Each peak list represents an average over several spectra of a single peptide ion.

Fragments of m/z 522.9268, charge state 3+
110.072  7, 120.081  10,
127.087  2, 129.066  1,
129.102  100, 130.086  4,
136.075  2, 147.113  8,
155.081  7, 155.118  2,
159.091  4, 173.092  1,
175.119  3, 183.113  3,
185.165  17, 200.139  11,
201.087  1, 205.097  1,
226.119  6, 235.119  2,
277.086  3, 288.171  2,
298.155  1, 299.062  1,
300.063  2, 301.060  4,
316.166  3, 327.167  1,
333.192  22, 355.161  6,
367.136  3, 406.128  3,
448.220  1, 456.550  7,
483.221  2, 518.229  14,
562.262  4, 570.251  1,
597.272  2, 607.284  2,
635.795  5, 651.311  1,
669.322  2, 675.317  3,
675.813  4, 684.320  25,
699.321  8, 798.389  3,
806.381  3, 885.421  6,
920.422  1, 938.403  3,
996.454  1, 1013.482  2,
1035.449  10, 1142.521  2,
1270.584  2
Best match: AKPGAEQSVHNDWK [near certain]
Modified residues: none; Chemical formula: C68H103N21O22; Calculated monoisotopic mass: 1565.7587 Da; Species: Escherichia coli
Fragment matches: 110.072 = imm. H, 129.102 = y1-H2O+, 130.086 = y1-NH3+, 147.113 = y1+, 159.091 = imm. W, 183.113 = b2-NH3+, 200.139 = b2+, 226.119 = int PGA, 316.166 = y2-NH3+, 333.192 = y2+, 355.161 = int PGAE, 367.136 = int HND, 448.220 = y3+, 456.550 = y12+++, 483.221 = int PGAEQ, 562.262 = y4+, 570.251 = int PGAEQS, 607.284 = y10++, 635.795 = y11++, 675.317 = y12-H2O++, 675.813 = y12-NH3++, 684.320 = y12++, 699.321 = y5+, 798.389 = y6+, 885.421 = y7+, 996.454 = y8-NH3+, 1013.482 = y8+, 1142.521 = y9+, 1270.584 = y11+

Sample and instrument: Biological source: Escherichia coli. Note that fragmentation was by HCD.